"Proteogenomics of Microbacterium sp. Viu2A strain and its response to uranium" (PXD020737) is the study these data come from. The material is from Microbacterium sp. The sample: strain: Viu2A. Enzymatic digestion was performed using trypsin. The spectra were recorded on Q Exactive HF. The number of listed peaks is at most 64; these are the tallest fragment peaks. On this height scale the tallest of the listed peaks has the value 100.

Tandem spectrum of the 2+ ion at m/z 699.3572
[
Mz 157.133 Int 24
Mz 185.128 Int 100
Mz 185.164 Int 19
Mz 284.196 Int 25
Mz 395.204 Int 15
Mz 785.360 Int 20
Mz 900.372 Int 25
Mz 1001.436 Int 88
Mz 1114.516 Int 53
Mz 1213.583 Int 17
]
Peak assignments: 157.133 -> a2, 185.128 -> b2, 284.196 -> b3, 395.204 -> y3, 785.360 -> y6, 900.372 -> y7, 1001.436 -> y8, 1114.516 -> y9, 1213.583 -> y10
Peptide: LAVLTDNEFYGR
P(correct): 99%
Chemical formula: C63H96N16O20
Calculated monoisotopic mass: 1396.6987 Da
Bonds covered: 6 of 11
Source protein: Transcription-repair-coupling factor (mfd, A0AAD3ZZ97)
Location: 464-475
Precursor neutral mass: 1396.700 Da
Order not shown by the fragments: L1-A2, N7-F9, Y10-R12